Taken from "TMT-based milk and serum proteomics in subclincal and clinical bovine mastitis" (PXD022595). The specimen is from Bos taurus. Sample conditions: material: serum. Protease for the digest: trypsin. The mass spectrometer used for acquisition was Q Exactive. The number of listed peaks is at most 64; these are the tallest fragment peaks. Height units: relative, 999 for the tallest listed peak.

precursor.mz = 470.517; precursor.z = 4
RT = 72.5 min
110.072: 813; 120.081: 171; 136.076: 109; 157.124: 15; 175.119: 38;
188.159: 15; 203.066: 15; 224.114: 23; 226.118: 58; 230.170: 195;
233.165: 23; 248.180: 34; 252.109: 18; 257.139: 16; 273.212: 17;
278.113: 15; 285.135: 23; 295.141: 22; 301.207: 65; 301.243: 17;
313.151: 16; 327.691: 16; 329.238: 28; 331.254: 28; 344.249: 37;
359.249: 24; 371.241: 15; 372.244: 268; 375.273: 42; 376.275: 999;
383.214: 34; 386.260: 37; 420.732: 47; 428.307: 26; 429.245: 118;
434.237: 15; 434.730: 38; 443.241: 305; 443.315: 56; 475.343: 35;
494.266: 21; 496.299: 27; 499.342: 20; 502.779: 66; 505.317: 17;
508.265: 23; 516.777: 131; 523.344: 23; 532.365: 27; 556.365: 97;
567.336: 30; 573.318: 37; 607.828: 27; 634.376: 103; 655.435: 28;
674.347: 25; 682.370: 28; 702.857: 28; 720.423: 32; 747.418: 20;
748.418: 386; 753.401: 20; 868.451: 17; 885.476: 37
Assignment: (tmt)-AAVYNHFISDGVK(tmt) 99%
Mods: a TMT 6/10/11-plex tag on the N-terminus and a TMT 6/10/11-plex tag on K13; Formula: C81[13C]8H137N19[15N]2O23; Intensity explained: 80%; Backbone bonds with an ion: 10 of 12; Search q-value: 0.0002; Organism: Bos taurus; Precursor neutral mass: 1878.039 Da; Order not shown by the fragments: V3-Y4, S9-D10
Peaks accounted for:
376.28	y1
110.07	immonium H
748.42	b5
443.24	b6++
372.24	b2
230.17	cleaved tag
120.08	immonium F
516.78	b7++
136.08	immonium Y
634.38	b4
301.21	b1
443.32	a3
434.73	b6-NH3++
885.48	b6
344.25	a2
573.32	b8++
475.34	y2
720.42	a5
702.86	b11++
607.83	b9-H2O++
532.37	y3
674.35	b10++
359.25	y1-NH3
224.11	int(NH-CO)
285.14	int(HF)
508.27	b7-NH3++
252.11	int(NH)
273.21	a1
868.45	b6-NH3
257.14	int(HF-CO)
434.24	b6-H2O++
278.11	int(YN)
203.07	int(SD)